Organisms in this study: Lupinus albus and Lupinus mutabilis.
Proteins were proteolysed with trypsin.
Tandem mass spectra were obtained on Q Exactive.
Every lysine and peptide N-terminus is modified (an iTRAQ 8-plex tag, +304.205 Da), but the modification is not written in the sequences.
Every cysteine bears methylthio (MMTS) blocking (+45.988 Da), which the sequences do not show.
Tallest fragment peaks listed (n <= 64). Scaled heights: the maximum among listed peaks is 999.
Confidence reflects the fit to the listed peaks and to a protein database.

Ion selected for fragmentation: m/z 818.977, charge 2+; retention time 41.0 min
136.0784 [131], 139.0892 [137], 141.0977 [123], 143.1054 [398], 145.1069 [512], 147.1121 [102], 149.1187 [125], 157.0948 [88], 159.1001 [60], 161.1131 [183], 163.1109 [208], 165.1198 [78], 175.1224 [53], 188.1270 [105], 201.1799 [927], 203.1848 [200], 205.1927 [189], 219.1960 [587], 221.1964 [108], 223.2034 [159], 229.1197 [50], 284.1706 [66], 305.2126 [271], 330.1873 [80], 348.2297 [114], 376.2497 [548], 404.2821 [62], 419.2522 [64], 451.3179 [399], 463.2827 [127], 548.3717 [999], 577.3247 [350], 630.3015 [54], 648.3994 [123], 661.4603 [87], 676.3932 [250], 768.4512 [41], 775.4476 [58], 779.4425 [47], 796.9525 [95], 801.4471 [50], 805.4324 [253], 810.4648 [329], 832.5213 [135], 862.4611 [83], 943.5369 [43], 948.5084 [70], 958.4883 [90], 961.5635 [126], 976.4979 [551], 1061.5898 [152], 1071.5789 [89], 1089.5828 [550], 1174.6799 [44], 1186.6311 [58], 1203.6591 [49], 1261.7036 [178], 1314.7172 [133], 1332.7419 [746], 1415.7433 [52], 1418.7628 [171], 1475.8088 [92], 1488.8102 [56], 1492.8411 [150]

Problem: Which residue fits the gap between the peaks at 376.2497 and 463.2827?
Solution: The interval measures 87.0330 and matches serine (S), residue mass 87.0320.

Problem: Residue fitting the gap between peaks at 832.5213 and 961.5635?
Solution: The match is glutamate (E): gap 129.0422, residue mass 129.0426.

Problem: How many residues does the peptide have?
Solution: A total of 10 residues.

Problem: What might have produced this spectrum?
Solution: ASNVEGNLPK
Confidence: 99%

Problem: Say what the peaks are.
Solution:
- 229.1197: internal VE
- 305.2126: whole tag
- 376.2497: b(1)
- 451.3179: y(1)
- 463.2827: b(2)
- 548.3717: y(2)
- 577.3247: b(3)
- 648.3994: a(4)
- 661.4603: y(3)
- 676.3932: b(4)
- 805.4324: b(5)
- 810.4648: prec-NH3 2+
- 832.5213: y(5)
- 862.4611: b(6)
- 948.5084: a(7)
- 958.4883: b(7)-H2O
- 961.5635: y(6)
- 976.4979: b(7)
- 1061.5898: a(8)
- 1071.5789: b(8)-H2O
- 1089.5828: b(8)
- 1174.6799: y(8)
- 1186.6311: b(9)
- 1261.7036: y(9)